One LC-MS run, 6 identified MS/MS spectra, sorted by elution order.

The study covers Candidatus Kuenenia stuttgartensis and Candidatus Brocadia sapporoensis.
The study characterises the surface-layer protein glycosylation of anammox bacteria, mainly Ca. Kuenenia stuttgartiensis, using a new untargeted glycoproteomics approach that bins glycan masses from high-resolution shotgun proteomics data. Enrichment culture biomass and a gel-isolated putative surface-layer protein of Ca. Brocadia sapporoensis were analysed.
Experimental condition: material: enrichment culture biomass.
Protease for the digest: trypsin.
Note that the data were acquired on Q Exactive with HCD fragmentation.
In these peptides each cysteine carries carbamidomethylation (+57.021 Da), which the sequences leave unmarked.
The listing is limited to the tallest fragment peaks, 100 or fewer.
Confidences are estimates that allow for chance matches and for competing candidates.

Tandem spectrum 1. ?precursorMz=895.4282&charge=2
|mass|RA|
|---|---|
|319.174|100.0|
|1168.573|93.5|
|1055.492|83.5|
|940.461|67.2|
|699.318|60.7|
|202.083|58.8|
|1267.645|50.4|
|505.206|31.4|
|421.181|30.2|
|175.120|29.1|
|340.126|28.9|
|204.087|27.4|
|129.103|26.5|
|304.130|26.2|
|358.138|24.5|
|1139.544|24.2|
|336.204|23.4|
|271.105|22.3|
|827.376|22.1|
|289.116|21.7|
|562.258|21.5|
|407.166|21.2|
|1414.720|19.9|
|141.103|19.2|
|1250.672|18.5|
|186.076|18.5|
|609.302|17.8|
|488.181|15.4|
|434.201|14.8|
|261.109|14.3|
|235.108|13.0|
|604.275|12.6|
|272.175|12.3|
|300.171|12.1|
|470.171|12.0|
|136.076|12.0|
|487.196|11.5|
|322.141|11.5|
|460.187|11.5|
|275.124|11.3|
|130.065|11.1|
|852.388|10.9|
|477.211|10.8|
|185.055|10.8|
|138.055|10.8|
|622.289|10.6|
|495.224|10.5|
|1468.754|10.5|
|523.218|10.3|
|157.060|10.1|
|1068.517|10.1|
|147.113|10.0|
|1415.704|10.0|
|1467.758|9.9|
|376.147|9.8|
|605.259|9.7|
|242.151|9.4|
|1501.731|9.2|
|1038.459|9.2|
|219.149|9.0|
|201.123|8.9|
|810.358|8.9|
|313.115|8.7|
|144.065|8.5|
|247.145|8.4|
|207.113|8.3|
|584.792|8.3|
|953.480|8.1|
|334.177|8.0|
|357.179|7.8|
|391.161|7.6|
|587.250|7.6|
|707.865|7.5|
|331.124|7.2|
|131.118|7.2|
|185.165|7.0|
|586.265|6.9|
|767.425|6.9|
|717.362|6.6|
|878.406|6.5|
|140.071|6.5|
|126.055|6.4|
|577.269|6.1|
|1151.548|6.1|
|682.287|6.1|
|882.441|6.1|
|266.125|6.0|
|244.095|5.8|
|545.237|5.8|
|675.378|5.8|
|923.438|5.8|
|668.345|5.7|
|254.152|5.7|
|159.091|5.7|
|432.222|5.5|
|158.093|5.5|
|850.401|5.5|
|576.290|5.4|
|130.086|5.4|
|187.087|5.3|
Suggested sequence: SNSSFVIDLQHQDGSR, high
Fragment matches: 158.093 [y1-NH3], 175.120 [y1], 185.055 [b2-NH3], 202.083 [b2], 207.113 [int SF-CO], 219.149 [int FV-CO], 235.108 [int SF], 242.151 [int LQ], 244.095 [int QD], 247.145 [int FV], 266.125 [int QH], 271.105 [b3-H2O], 289.116 [b3], 304.130 [int SSF-H2O], 319.174 [y3], 322.141 [int SSF], 334.177 [int SFV], 357.179 [int DLQ], 358.138 [b4-H2O], 376.147 [b4], 434.201 [y4], 495.224 [a5], 505.206 [b5-H2O], 523.218 [b5], 545.237 [y5-NH3], 562.258 [y5], 584.792 [y10²⁺], 604.275 [b6-H2O], 605.259 [b6-NH3], 622.289 [b6], 682.287 [y6-NH3], 699.318 [y6], 707.865 [y12²⁺], 717.362 [b7-H2O], 810.358 [y7-NH3], 827.376 [y7], 850.401 [b8], 923.438 [y8-NH3], 940.461 [y8], 1038.459 [y9-NH3], 1055.492 [y9], 1151.548 [y10-NH3], 1168.573 [y10], 1267.645 [y11], 1414.720 [y12], 1501.731 [y13]

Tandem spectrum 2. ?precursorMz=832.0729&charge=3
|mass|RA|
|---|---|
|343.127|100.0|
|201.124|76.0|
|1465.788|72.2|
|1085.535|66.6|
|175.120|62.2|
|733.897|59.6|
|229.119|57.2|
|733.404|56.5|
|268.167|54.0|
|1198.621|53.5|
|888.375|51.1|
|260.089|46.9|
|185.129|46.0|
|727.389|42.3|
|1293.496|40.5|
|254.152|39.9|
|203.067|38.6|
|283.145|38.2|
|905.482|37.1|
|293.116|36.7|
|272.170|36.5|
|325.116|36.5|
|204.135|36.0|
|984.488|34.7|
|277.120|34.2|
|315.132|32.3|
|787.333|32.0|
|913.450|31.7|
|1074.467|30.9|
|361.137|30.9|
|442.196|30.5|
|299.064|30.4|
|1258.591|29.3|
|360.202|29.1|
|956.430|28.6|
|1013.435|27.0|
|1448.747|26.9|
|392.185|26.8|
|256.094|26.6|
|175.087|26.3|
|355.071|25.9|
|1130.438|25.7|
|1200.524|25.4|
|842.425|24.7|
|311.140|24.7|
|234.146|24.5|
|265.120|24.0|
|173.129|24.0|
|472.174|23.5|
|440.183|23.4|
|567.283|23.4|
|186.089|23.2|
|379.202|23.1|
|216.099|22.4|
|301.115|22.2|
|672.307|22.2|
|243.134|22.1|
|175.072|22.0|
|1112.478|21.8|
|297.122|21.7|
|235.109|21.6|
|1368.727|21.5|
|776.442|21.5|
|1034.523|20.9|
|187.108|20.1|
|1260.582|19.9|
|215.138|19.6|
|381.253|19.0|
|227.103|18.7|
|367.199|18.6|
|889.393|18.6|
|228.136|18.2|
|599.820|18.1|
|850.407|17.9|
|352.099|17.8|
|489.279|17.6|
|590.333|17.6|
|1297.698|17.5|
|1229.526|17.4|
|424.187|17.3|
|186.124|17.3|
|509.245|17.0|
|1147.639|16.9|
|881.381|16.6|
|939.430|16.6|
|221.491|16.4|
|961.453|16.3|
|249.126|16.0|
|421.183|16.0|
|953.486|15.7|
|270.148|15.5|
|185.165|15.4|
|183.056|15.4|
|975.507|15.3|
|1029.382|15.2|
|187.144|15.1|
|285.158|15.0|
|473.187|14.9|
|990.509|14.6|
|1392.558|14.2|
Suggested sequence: SDGTVEYFEPAVLTAADHNSNKK at M+1, high
Fragment matches: 175.072 [a2], 203.067 [b2], 260.089 [b3], 268.167 [int PAV], 343.127 [b4-H2O], 361.137 [b4], 381.253 [int PAVL], 392.185 [int VEY], 440.183 [int EYF], 442.196 [b5-H2O], 590.333 [y5], 599.820 [y11²⁺], 727.389 [y6], 733.404 [y14²⁺], 842.425 [y7], 881.381 [b8-H2O], 913.450 [y8], 984.488 [y9], 1085.535 [y10], 1198.621 [y11], 1297.698 [y12], 1368.727 [y13], 1448.747 [y14-NH3], 1465.788 [y14]

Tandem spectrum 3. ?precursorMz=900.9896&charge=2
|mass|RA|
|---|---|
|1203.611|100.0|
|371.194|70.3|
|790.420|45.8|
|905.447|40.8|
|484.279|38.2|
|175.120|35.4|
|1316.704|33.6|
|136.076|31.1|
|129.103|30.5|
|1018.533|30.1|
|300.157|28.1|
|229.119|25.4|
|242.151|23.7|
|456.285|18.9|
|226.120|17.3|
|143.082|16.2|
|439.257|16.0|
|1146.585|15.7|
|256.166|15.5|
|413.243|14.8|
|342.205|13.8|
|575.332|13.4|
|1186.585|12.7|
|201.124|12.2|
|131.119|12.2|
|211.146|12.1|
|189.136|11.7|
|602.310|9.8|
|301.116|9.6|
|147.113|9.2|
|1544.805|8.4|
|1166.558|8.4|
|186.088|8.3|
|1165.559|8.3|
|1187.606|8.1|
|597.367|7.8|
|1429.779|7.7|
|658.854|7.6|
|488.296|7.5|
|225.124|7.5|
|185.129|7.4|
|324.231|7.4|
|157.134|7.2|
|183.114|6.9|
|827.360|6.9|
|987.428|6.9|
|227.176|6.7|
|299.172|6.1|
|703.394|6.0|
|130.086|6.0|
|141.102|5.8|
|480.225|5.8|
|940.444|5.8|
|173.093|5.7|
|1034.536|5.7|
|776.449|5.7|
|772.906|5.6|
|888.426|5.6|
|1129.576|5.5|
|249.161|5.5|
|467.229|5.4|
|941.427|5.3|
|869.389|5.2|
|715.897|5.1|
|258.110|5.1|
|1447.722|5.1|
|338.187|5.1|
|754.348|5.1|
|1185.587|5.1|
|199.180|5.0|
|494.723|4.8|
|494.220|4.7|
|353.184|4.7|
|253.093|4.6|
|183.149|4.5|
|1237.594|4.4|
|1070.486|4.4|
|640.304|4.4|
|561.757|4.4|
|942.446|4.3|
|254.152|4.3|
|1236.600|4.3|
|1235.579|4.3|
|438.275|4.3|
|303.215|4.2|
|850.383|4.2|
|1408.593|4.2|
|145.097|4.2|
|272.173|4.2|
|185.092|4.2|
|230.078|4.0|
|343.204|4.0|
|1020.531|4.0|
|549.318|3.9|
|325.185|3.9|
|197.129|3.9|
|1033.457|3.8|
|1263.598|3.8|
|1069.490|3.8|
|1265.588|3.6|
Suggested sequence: AAIDLLGQIDSQSGQKR at M+1, high
Fragment matches: 143.082 [b2], 157.134 [int AI-CO], 175.120 [y1], 185.129 [int AI], 186.088 [int GQ], 199.180 [int LL-CO], 201.124 [int ID-CO], 227.176 [int LL], 229.119 [int ID], 242.151 [int QI], 256.166 [b3], 299.172 [int LGQ], 300.157 [int AID], 303.215 [y2], 342.205 [int IDL], 353.184 [b4-H2O], 371.194 [b4], 413.243 [int AIDL], 456.285 [a5], 484.279 [b5], 488.296 [y4], 575.332 [y5], 597.367 [b6], 602.310 [y11²⁺], 658.854 [y12²⁺], 703.394 [y6], 772.906 [y14²⁺], 790.420 [y7], 888.426 [y8-NH3], 905.447 [y8], 1018.533 [y9], 1146.585 [y10], 1186.585 [y11-NH3], 1203.611 [y11], 1316.704 [y12], 1429.779 [y13], 1544.805 [y14]

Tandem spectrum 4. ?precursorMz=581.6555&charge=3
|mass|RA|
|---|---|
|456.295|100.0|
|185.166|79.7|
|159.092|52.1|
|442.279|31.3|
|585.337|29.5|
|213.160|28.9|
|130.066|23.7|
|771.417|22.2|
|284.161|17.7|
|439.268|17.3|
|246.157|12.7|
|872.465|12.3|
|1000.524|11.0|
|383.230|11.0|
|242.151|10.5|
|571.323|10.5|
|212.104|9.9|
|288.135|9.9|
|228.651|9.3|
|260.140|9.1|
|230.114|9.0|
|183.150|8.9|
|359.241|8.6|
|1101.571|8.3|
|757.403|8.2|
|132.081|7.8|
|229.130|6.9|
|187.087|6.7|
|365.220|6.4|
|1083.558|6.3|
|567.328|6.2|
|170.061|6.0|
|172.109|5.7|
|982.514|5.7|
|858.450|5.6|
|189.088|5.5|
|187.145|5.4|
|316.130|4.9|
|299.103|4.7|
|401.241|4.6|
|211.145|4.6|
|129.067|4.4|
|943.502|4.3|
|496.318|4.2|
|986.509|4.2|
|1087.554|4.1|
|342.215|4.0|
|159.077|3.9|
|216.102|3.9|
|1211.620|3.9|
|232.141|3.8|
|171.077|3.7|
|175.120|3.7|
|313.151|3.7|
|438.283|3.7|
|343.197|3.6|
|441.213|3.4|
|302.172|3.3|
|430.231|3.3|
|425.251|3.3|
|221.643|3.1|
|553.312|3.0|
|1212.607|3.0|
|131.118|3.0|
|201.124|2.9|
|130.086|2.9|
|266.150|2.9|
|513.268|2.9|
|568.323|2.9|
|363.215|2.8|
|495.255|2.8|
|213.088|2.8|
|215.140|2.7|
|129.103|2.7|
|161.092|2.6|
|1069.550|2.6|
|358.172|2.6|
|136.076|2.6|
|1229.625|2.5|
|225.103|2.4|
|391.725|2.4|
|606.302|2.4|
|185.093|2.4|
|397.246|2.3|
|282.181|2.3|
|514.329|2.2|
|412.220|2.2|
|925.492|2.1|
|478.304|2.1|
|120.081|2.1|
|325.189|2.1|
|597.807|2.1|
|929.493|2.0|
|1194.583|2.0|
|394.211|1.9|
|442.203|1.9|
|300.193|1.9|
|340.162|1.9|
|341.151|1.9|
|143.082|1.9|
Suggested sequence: VISTIQTGATWEPLGR[+14.0157], fairly high
Fragment matches: 129.067 [int GA], 159.077 [int TG], 159.092 [immonium W], 161.092 [int ST-CO], 171.077 [int ST-H2O], 172.109 [y1-NH3], 183.150 [int PL-CO], 185.166 [a2], 187.145 [int TI-CO], 189.088 [int ST], 201.124 [int IS], 211.145 [int PL], 212.104 [int QT-H2O], 213.160 [b2], 215.140 [int TI], 228.651 [y4²⁺], 229.130 [y2-NH3], 230.114 [int QT], 242.151 [int IQ], 246.157 [y2], 260.140 [int TW-CO], 282.181 [b3-H2O], 284.161 [int IST-H2O], 288.135 [int TW], 300.193 [b3], 302.172 [int IST], 316.130 [int WE], 325.189 [int TIQ-H2O], 342.215 [y3-NH3], 343.197 [int TIQ], 358.172 [int QTGA], 359.241 [y3], 383.230 [b4-H2O], 401.241 [b4], 430.231 [int STIQ], 438.283 [y4-H2O], 439.268 [y4-NH3], 456.295 [y4], 496.318 [b5-H2O], 514.329 [b5], 567.328 [y5-H2O], 585.337 [y5], 771.417 [y6], 872.465 [y7], 925.492 [y8-H2O], 943.502 [y8], 982.514 [y9-H2O], 1000.524 [y9], 1083.558 [y10-H2O], 1101.571 [y10], 1211.620 [y11-H2O], 1212.607 [y11-NH3], 1229.625 [y11]

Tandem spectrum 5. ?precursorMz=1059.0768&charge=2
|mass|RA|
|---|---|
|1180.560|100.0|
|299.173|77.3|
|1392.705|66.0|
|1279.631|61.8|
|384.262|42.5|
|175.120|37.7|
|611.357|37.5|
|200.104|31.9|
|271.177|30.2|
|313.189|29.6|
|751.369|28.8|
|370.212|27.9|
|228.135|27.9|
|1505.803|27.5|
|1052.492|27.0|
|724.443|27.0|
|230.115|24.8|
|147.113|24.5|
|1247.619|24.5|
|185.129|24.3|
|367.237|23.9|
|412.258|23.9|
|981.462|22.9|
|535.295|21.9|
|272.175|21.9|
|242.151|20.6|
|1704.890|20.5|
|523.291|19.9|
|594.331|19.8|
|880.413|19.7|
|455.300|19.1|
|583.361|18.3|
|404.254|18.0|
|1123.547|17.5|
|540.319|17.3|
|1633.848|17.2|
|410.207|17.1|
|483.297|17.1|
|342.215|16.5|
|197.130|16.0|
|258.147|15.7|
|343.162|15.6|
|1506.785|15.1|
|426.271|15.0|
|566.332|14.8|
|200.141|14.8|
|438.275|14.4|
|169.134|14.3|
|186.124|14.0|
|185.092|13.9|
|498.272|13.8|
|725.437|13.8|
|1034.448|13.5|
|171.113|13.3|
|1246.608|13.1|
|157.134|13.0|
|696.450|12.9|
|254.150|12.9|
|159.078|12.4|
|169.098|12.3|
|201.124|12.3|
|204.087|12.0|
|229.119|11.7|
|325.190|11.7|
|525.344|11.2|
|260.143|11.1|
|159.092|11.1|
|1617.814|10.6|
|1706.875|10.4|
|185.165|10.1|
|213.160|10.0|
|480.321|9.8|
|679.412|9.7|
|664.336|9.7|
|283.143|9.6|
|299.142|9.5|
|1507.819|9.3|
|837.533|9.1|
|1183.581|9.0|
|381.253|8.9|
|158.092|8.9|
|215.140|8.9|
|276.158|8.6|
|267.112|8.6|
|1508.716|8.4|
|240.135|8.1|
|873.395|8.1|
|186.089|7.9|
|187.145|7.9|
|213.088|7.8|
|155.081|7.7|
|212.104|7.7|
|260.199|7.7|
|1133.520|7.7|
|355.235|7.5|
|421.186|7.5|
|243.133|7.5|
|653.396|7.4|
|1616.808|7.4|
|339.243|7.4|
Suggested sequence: LAGGIAQILVGAATESEMKEK at M+1, high
Fragment matches: 147.113 [y1], 157.134 [a2], 171.113 [int GI], 185.129 [b2], 185.165 [int LV-CO], 186.089 [int AGG], 200.104 [int AQ], 213.160 [int LV], 228.135 [int GGI], 242.151 [b3], 258.147 [y2-H2O], 260.143 [int MK], 271.177 [a4], 276.158 [y2], 299.173 [b4], 313.189 [int IAQ], 355.235 [int QIL], 370.212 [int GIAQ], 384.262 [a5], 404.254 [y3], 412.258 [b5], 426.271 [int IAQI], 455.300 [a6], 483.297 [b6], 535.295 [y4], 583.361 [a7], 594.331 [b7-NH3], 611.357 [b7], 664.336 [y5], 696.450 [a8], 724.443 [b8], 751.369 [y6], 837.533 [b9], 880.413 [y7], 981.462 [y8], 1052.492 [y9], 1123.547 [y10], 1180.560 [y11], 1279.631 [y12], 1392.705 [y13], 1505.803 [y14], 1616.808 [y15-NH3], 1617.814 [y15-NH3 13C], 1633.848 [y15], 1704.890 [y16]

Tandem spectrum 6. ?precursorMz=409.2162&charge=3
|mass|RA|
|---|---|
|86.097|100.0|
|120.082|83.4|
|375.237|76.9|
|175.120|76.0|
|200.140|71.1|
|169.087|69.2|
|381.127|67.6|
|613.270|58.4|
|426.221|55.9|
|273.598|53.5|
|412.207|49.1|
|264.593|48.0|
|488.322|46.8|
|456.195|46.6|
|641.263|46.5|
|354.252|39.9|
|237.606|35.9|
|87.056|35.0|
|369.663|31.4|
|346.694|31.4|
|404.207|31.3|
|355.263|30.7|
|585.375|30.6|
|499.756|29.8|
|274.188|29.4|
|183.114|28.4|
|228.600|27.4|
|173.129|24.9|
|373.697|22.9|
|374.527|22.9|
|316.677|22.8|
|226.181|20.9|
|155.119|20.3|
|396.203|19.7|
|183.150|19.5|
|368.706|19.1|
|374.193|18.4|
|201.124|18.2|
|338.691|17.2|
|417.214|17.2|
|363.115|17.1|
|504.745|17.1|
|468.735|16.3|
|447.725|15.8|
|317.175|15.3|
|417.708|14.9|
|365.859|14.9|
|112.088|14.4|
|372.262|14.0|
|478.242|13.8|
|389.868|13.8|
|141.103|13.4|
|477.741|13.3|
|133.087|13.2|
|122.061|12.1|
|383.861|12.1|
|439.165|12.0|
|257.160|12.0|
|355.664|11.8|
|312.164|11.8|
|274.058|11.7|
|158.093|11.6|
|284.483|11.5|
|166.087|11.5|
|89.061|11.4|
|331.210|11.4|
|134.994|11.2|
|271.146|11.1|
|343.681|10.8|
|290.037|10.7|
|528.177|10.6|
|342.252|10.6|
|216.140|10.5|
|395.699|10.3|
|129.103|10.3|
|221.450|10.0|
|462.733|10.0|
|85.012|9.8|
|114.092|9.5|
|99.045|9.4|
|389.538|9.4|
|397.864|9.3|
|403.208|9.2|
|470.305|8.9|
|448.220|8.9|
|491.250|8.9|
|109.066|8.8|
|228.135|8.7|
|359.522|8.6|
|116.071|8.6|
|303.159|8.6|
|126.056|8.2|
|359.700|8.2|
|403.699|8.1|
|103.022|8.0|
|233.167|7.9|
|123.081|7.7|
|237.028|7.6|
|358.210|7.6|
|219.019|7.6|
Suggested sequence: NLFDLPLTVR with a calcium ion in place of two protons (+37.947 Da); the site is not settled, fairly high
Fragment matches: 86.097 [immonium L/I], 87.056 [a1], 112.088 [immonium R-NH3], 120.082 [immonium F], 158.093 [y1-NH3], 175.120 [y1], 200.140 [a2], 228.135 [b2], 257.160 [y2-NH3], 274.188 [y2], 284.483 [y7³⁺], 358.210 [y3-NH3], 375.237 [y3], 403.208 [precursor-H2O³⁺], 417.214 [y7-H2O²⁺], 417.708 [y7-NH3²⁺], 426.221 [y7²⁺], 488.322 [y4], 499.756 [y8²⁺], 528.177 [b4], 585.375 [y5], 613.270 [a5], 641.263 [b5]